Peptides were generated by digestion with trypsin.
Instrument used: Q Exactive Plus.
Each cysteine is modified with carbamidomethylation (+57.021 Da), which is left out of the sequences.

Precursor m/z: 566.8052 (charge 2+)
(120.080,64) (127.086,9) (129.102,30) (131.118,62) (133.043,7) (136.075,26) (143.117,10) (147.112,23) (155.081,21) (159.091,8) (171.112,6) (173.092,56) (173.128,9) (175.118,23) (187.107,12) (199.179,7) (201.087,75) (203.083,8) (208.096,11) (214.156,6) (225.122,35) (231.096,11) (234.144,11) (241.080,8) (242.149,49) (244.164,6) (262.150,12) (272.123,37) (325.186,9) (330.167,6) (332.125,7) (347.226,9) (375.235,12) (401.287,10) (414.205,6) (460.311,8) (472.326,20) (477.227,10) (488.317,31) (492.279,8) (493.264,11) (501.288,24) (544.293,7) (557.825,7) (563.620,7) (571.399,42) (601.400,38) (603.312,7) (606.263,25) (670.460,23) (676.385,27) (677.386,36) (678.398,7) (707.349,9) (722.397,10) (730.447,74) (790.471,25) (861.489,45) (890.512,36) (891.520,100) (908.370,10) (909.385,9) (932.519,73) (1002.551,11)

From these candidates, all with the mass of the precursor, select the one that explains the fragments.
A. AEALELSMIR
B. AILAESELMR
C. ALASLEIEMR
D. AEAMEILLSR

Pick D, AEAMEILLSR. b and y ions that find a matching peak: 5 for A, 1 for B, 1 for C and 10 for D.

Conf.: 99%
Annotated peaks:
y1+: 175.118
y2+: 262.150
y3+: 375.235
y4+: 488.317
y5+: 601.400
y6+: 730.447
y7+: 861.489
y8+: 932.519
b2+: 201.087
b3+: 272.123
a2+: 173.092
int EAM: 332.125
Likely interfering peptide: LQTLSEILSK [z=2] - y1+ 147.112, y2+ 234.144, b2+ 242.149, y3+ 347.226, y4+ 460.311, y6+ 676.385, y8+ 890.512